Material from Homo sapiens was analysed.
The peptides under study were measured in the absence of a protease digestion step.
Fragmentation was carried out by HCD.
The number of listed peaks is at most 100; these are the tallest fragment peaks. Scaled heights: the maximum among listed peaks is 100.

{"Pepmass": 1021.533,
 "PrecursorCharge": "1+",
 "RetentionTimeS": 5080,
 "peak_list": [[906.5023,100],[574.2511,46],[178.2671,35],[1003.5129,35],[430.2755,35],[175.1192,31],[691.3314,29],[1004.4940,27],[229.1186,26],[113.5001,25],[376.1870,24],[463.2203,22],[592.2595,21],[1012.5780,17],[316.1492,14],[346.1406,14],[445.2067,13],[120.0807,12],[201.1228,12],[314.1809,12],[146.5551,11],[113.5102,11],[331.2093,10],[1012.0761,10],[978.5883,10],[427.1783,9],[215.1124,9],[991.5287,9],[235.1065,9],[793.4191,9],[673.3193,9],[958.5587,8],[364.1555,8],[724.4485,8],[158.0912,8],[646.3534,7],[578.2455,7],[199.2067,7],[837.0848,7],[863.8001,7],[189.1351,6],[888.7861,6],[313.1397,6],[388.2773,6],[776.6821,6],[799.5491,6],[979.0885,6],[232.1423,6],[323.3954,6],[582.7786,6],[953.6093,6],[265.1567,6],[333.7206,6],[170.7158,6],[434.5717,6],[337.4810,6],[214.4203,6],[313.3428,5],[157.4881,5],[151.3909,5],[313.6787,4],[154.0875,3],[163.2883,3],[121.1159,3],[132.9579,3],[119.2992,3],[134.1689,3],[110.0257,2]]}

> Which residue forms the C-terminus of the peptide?
The residue is arginine (R).

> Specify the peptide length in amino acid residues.
9 residues.

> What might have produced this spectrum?
#1 DIFSEVVGR, 99%

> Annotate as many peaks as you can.
120.0807 imm(F) | 175.1192 y1 | 201.1228 a2 | 229.1186 b2 | 232.1423 y2 | 235.1065 FS internal | 316.1492 SEV internal | 331.2093 y3 | 376.1870 b3 | 430.2755 y4 | 445.2067 b4-H2O | 463.2203 b4 | 574.2511 b5-H2O | 592.2595 b5 | 646.3534 y6 | 673.3193 b6-H2O | 691.3314 b6 | 793.4191 y7 | 906.5023 y8 | 1003.5129 precursor-H2O

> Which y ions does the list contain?
y1, y2, y3, y4, y6, y7 and y8.

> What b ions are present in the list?
b2, b3, b4, b5 and b6.

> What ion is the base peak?
Peak at m/z 906.5023, assigned y8: the last 8 residues (IFSEVVGR), charge 1+.